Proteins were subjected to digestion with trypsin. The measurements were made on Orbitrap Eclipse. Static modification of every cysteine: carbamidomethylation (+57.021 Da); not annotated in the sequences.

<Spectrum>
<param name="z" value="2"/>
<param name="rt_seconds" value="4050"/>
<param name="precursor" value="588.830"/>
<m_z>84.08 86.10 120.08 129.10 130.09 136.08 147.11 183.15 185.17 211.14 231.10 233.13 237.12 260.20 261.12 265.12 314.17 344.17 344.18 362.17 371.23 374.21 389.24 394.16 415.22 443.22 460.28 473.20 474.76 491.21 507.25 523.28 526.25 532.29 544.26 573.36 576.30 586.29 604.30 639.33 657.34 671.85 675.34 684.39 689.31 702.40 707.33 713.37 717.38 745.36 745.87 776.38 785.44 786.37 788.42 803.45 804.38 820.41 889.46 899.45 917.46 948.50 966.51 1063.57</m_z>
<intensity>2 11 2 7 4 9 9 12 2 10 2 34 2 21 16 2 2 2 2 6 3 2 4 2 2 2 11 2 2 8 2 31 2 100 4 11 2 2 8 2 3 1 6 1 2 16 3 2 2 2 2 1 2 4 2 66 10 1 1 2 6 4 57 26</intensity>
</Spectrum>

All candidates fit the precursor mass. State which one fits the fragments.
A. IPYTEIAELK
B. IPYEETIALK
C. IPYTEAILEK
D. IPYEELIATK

Answer: A
The counts of b and y ions that match are 16 for A, 9 for B, 13 for C and 8 for D.

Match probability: 0.99
Identified fragments: immonium K-NH3 (84.08), immonium L/I (86.10), y1-H2O+ (129.10), y1-NH3+ (130.09), immonium Y (136.08), y1+ (147.11), a2+ (183.15), b2+ (211.14), internal TE (231.10), internal PY-CO (233.13), internal YT-CO (237.12), y2+ (260.20), internal PY (261.12), internal YT (265.12), internal EIA (314.17), internal TEI (344.18), internal PYT (362.17), y3-H2O+ (371.23), b3+ (374.21), y3+ (389.24), internal YTE (394.16), internal TEIA (415.22), internal EIAE (443.22), y4+ (460.28), y8-H2O++ (474.76), internal PYTE (491.21), internal YTEI (507.25), y9-H2O++ (523.28), y9++ (532.29), y5+ (573.36), a5+ (576.30), b5-H2O+ (586.29), b5+ (604.30), internal PYTEIA (675.34), y6-H2O+ (684.39), y6+ (702.40), b6+ (717.38), y7-H2O+ (785.44), b7+ (788.42), y7+ (803.45), b8-H2O+ (899.45), b8+ (917.46), y8-H2O+ (948.50), y8+ (966.51), y9+ (1063.57)